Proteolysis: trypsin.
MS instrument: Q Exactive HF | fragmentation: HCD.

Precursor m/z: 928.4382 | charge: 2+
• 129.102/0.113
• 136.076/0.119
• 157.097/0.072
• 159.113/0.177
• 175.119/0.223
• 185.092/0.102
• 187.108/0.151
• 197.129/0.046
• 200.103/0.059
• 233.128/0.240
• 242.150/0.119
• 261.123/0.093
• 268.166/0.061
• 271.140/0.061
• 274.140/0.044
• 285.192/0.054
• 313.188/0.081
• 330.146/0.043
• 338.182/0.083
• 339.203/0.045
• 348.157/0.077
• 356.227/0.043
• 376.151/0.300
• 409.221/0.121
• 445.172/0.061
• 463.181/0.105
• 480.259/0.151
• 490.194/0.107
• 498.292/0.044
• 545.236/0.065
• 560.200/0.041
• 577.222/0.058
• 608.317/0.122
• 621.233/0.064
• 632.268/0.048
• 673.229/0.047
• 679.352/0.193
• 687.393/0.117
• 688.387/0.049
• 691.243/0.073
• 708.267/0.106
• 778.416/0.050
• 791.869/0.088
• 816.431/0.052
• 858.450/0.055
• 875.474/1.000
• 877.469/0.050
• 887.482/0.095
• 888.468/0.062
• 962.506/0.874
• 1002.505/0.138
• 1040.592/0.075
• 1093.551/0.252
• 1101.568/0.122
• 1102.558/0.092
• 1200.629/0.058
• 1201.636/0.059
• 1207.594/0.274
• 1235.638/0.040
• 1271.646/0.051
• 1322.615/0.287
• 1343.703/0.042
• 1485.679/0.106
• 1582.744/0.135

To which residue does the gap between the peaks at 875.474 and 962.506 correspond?
The distance between the peaks is 87.032, which fits the residue mass of serine (S), 87.032.

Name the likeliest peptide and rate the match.
SVSPYDNMSPVAQAAYR
Confidence in the match: 0.99

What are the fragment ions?
875.474 = y8, 962.506 = y9, 376.151 = int PYD, 1322.615 = y12, 1207.594 = y11, 1093.551 = y10, 233.128 = int PY-CO, 175.119 = y1, 679.352 = y6, 159.113 = a2, 187.108 = b2, 480.259 = y4, 1582.744 = y14, 608.317 = y5, 409.221 = y3, 136.076 = imm(Y), 490.194 = int PYDN, 1485.679 = y13, 708.267 = int PYDNMS, 463.181 = int SPYD, 185.092 = int SP, 261.123 = int PY, 791.869 = y14++, 338.182 = y2, 348.157 = int SPY, 157.097 = int SP-CO, 621.233 = int PYDNM, 268.166 = int PVA, 271.140 = int AQA, 200.103 = int AQ, 858.450 = y8-NH3, 778.416 = y7, 197.129 = int PV, 274.140 = b3, 330.146 = int SPY-H2O

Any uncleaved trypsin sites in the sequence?
Missed sites: 0.

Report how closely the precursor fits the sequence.
The error is +2.6 ppm, given a calculated m/z of 928.4358.